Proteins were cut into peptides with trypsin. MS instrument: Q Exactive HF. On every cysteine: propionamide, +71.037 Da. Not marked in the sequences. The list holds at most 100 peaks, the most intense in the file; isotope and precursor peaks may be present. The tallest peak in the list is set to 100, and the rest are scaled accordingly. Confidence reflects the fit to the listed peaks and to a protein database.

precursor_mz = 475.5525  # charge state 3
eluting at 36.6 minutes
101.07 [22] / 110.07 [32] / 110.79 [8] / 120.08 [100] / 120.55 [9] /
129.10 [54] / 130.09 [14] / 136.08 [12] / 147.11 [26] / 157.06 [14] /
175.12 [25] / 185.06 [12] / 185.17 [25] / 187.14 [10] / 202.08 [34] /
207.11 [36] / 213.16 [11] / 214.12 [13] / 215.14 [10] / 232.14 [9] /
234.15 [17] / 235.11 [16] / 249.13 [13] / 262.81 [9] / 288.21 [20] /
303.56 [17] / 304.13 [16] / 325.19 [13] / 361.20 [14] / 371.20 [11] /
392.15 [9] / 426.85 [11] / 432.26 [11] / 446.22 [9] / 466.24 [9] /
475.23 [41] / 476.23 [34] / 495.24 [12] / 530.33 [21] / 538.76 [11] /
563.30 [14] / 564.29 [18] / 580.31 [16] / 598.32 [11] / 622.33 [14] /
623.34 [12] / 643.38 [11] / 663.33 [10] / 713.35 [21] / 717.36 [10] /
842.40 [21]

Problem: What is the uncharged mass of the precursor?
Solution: 1423.636 Da, which is the difference m/z − 1.00728 multiplied by 3.

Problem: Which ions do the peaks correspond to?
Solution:
y1 +K 147.11
y2 +S 234.15
y3 +H 371.20
y5 +VQ 598.32
y6 +D 713.35
y7 +E 842.40
y8^2 +F 495.24
y9^2 +S 538.76
b2 +SN 202.08
y1-H2O 129.10
y1-NH3 130.09
b2-NH3 185.06
internal FED 392.15
imm Q 101.07
imm H 110.07
imm F 120.08

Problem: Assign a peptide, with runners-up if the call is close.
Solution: SNFSFEDVQHSK [firm]

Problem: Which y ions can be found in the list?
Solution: y1, y2, y3, y5, y6, y7, y8 and y9.